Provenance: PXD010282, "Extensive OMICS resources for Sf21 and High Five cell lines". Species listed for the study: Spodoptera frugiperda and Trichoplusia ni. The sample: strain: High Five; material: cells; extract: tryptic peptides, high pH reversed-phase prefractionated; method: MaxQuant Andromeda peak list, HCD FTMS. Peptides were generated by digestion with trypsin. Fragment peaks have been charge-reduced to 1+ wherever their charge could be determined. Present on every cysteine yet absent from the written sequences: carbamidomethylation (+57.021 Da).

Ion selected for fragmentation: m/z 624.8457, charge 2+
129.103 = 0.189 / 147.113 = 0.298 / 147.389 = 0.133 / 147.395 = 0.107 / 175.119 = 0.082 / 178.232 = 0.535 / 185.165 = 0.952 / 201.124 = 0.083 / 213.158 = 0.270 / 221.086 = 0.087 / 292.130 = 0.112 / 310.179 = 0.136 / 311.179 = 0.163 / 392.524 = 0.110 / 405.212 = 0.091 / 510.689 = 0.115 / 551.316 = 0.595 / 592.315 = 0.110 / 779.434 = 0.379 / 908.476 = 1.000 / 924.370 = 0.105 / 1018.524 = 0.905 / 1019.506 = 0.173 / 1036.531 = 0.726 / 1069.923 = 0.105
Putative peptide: VLQEEVYQIK (prob. 99%)
Modified residues: none
Elemental formula: C57H93N13O18
Calculated monoisotopic mass: 1247.6762 Da
Precursor error: +0.6 ppm
Share of listed intensity explained: 75%
Cleavages seen: 5 of 9
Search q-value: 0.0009
Organism: Trichoplusia ni
Order not shown by the fragments: V1-L2, E5-V6, Y7-I9
Ions assigned: y1 (147.113) | y4 (551.316) | y6 (779.434) | y7 (908.476) | y8 (1036.531) | b2 (213.158) | y1-H2O (129.103) | y8-H2O (1018.524) | y8-NH3 (1019.506) | a2 (185.165) | internal-YQ (292.130) | internal-YQI (405.212)